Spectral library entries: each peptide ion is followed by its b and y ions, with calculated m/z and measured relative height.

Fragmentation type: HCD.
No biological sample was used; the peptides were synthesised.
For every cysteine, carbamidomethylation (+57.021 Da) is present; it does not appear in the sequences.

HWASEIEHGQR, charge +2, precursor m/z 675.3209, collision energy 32
-----
175.12 ... 0.04 = y1
306.13 ... 0.01 = b5 2+
324.15 ... 0.56 = b2
360.20 ... 0.05 = y3
395.18 ... 0.05 = b3
478.23 ... 0.04 = y8 2+
482.21 ... 0.01 = b4
497.26 ... 0.17 = y4
513.75 ... 0.02 = y9 2+
588.27 ... 0.02 = b10 2+
606.79 ... 0.16 = y10 2+
611.26 ... 0.03 = b5
626.30 ... 0.08 = y5
724.34 ... 0.03 = b6
739.38 ... 0.11 = y6
853.38 ... 0.04 = b7
868.43 ... 0.06 = y7
955.46 ... 0.30 = y8
990.44 ... 0.01 = b8
1026.50 ... 1.00 = y9
1212.58 ... 0.39 = y10
-----

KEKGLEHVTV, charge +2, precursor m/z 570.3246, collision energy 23
-----
219.13 ... 0.26 = y2
386.24 ... 0.06 = b3
411.73 ... 0.07 = b7 2+
455.26 ... 0.07 = y4
461.26 ... 1.00 = b8 2+
511.79 ... 0.71 = b9 2+
556.35 ... 0.07 = b5
584.30 ... 0.06 = y5
685.39 ... 0.11 = b6
754.41 ... 0.10 = y7
822.45 ... 0.15 = b7
882.50 ... 0.07 = y8
921.52 ... 0.31 = b8
1011.55 ... 0.13 = y9
-----

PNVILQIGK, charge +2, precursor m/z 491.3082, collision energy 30
-----
147.11 ... 0.25 = y1
204.13 ... 0.26 = y2
212.10 ... 1.00 = b2
311.17 ... 0.47 = b3
317.22 ... 0.33 = y3
424.26 ... 0.15 = b4
445.28 ... 0.17 = y4
537.34 ... 0.03 = b5
558.36 ... 0.64 = y5
665.40 ... 0.06 = b6
671.45 ... 0.72 = y6
770.51 ... 0.48 = y7
884.56 ... 0.49 = y8
-----

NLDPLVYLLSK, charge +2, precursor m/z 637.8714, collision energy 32
-----
147.11 ... 0.05 = y1
228.13 ... 0.95 = b2
234.14 ... 0.22 = y2
343.16 ... 0.33 = b3
347.23 ... 0.17 = y3
440.21 ... 0.02 = b4
460.31 ... 0.21 = y4
466.79 ... 0.30 = y8 2+
524.31 ... 0.01 = y9 2+
553.30 ... 0.02 = b5
623.38 ... 0.41 = y5
652.37 ... 0.02 = b6
722.44 ... 0.25 = y6
835.53 ... 0.13 = y7
932.58 ... 1.00 = y8
1047.61 ... 0.52 = y9
1160.69 ... 0.01 = y10
-----

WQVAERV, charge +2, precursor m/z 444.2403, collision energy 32
-----
118.09 ... 0.08 = y1
274.19 ... 0.09 = y2
315.15 ... 0.17 = b2
403.23 ... 0.06 = y3
414.21 ... 0.02 = b3
474.27 ... 0.67 = y4
573.34 ... 1.00 = y5
701.39 ... 0.44 = y6
-----

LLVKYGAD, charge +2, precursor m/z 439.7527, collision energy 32
-----
134.04 ... 0.15 = y1
205.08 ... 0.16 = y2
227.18 ... 0.32 = b2
262.10 ... 0.07 = y3
383.21 ... 0.01 = y7 2+
425.17 ... 0.46 = y4
553.26 ... 0.61 = y5
652.33 ... 1.00 = y6
674.42 ... 0.02 = b6
745.46 ... 0.01 = b7
765.41 ... 0.23 = y7
-----

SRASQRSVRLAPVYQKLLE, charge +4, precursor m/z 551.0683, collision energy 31
-----
148.06 ... 0.15 = y1
244.14 ... 0.01 = b2
261.14 ... 0.29 = y2
343.53 ... 0.02 = b9 3+
343.69 ... 0.02 = b6 2+
374.23 ... 0.02 = y3
381.22 ... 0.01 = b10 3+
404.90 ... 0.05 = b11 3+
470.28 ... 0.08 = b13 3+
495.29 ... 0.01 = y8 2+
502.32 ... 0.02 = y4
524.63 ... 0.19 = b14 3+
567.32 ... 0.45 = b15 3+
610.01 ... 1.00 = b16 3+
630.38 ... 0.01 = y5
647.71 ... 0.44 = b17 3+
653.38 ... 0.03 = y17 3+
685.40 ... 0.06 = b18 3+
704.91 ... 0.02 = b13 2+
786.44 ... 0.03 = b14 2+
793.45 ... 0.02 = y6
850.47 ... 0.05 = b15 2+
914.52 ... 0.01 = b16 2+
-----

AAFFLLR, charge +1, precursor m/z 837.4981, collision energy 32
-----
175.12 ... 1.00 = y1
288.20 ... 0.12 = y2
290.15 ... 0.89 = b3
401.29 ... 0.08 = y3
437.22 ... 0.78 = b4
550.30 ... 0.45 = b5
663.39 ... 0.10 = b6
-----